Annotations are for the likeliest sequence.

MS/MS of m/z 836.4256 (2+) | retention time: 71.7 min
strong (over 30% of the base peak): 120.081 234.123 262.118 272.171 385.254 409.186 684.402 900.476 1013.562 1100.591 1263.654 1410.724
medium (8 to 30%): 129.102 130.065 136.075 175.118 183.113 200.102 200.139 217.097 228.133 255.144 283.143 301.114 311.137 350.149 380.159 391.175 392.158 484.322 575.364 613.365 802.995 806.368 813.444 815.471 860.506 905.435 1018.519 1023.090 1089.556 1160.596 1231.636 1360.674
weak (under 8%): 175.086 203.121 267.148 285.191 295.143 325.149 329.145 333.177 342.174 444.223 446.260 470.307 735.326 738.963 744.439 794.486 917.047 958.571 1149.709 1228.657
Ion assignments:
- 175.12: y1+ +R
- 272.17: y2+ +P
- 385.25: y3+ +L
- 484.32: y4+ +V
- 613.37: y5+ +E
- 684.40: y6+ +A
- 813.44: y7+ +E
- 900.48: y8+ +S
- 1013.56: y9+ +L
- 1100.59: y10+ +S
- 1263.65: y11+ +Y
- 1410.72: y12+ +F
- 262.12: b2+ +NF
- 409.19: b3+ +F
- 255.14: y2-NH3+
- 391.18: b3-H2O+
- 392.16: b3-NH3+
- 234.12: a2+
- 267.15: internal FF-CO
- 283.14: internal FY-CO
- 295.14: internal FF
- 311.14: internal FY
- 120.08: imm F
- 136.08: imm Y
Call: NFFYSLSEAEVLPR
Confidence in the match: almost certain, 99%
Share of listed intensity explained: 72%
Protein: SirA-like protein (Moth_0124, Q2RM76)
Location: 108-121
Organism: Moorella thermoacetica
Measured neutral mass: 1670.837 Da
Residues the ladder does not order: N1-F2

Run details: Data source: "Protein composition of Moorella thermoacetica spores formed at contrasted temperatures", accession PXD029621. The biological source of the sample is Moorella thermoacetica ATCC 39073. Sample details: strain: ATCC 39073; material: spores; treatment: sporulation at 55 °C; medium: meat liver agar; extract: total spore protein extract. Proteolysis was carried out with trypsin. Fragmentation by HCD; spectra measured on Exactive Plus.